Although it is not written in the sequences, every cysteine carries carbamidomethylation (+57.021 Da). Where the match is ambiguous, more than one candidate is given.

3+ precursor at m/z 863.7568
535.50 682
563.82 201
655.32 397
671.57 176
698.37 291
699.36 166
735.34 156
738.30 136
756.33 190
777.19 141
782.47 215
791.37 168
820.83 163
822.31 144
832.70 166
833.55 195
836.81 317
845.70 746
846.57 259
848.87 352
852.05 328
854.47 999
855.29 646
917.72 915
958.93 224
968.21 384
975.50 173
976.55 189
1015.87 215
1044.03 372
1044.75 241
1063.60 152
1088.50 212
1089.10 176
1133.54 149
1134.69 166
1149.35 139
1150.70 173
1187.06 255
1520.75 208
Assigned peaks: none made
Proposed peptides: unassigned
Precursor neutral mass: 2588.249 Da

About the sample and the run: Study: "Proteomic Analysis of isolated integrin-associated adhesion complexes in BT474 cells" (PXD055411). The origin of the sample is Homo sapiens. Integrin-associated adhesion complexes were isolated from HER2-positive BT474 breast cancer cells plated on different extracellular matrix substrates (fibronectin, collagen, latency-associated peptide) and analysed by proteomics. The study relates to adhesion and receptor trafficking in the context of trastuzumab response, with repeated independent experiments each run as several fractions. The sample: strain: BT474; material: isolated integrin-associated adhesion complexes. Source instrument: LTQ FT. Fragment tolerance: 0.5 m/z.